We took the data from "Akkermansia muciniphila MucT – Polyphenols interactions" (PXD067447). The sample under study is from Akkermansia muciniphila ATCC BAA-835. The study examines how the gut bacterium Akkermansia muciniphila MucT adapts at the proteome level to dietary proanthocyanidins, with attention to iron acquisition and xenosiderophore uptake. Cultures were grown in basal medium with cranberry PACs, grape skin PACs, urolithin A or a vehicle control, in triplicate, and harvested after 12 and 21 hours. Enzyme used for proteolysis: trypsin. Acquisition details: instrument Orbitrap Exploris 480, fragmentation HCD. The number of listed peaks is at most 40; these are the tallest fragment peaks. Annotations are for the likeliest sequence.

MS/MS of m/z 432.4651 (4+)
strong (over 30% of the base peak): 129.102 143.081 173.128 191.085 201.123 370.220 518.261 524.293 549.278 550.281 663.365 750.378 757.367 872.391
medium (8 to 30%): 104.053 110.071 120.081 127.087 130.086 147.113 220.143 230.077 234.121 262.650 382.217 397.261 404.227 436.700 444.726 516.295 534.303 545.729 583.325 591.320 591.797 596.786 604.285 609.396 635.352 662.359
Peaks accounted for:
m/z 147.11: y_1 +K
m/z 583.33: y_5
m/z 757.37: y_6 +C(pam)
m/z 872.39: y_7 +D
m/z 436.70: y_7(2+)
m/z 370.22: b_3 +VRN
m/z 524.29: b_5 +PG
m/z 262.65: b_5(2+)
m/z 129.10: y_1-H2O
m/z 130.09: y_1-NH3
m/z 120.08: b_2-NH3(2+)
m/z 104.05: Imm-M
m/z 110.07: Imm-H
Top hit: VRNPGLSMDC(pam)ADHLK [medium]
Neutral mass: 1725.831 Da